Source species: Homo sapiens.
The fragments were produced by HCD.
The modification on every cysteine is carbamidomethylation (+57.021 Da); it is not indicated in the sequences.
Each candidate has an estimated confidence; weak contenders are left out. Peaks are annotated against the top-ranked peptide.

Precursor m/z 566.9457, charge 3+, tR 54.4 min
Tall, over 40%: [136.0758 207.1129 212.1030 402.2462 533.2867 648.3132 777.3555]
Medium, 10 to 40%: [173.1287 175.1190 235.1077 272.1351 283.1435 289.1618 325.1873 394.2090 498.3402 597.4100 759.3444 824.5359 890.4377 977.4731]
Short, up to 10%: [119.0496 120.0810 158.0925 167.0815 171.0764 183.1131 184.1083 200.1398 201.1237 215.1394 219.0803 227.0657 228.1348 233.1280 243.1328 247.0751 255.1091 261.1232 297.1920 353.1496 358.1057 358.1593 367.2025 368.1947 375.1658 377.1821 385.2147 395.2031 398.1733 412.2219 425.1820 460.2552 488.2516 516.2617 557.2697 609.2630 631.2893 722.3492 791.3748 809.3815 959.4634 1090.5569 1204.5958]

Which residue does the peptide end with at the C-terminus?
R = arginine.

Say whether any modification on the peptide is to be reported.
No, there is none to report.

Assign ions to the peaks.
175.12 is y1 +R, 289.16 is y2 +N, 402.25 is y3 +L, 533.29 is y4 +M, 648.31 is y5 +D, 777.36 is y6 +E, 890.44 is y7 +L, 977.47 is y8 +S, 1090.56 is y9 +L, 1204.60 is y10 +N, 235.11 is b2 +AY, 398.17 is b3 +Y, 609.26 is b5 +PN, 722.35 is b6 +L, 809.38 is b7 +S, 158.09 is y1-NH3, 272.14 is y2-NH3, 516.26 is y4-NH3, 631.29 is y5-NH3, 759.34 is y6-H2O, 959.46 is y8-H2O, 791.37 is b7-H2O, 207.11 is a2, 173.13 is LS-CO internal, 183.11 is LS-H2O internal, 184.11 is PN-CO internal, 200.14 is NL-CO internal, 201.12 is LS internal, 212.10 is PN internal, 215.14 is LE-CO internal, 219.08 is DM-CO internal, 228.13 is NL internal, 233.13 is YP-CO internal, 243.13 is LE internal, 247.08 is DM internal, 261.12 is YP internal, 325.19 is PNL internal, 358.16 is LED internal, 375.17 is YPN internal, 412.22 is PNLS internal, 488.25 is YPNL internal, 136.08 is immonium Y

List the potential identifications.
{"AYYPNLSLEDMLNR": 0.99}

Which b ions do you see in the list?
b2, b3, b5, b6 and b7.

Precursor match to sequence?
By calculation the m/z is 566.9434, which means an error of +4.1 ppm.

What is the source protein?
Ribokinase (RBKS, Q9H477), residues 280 to 293.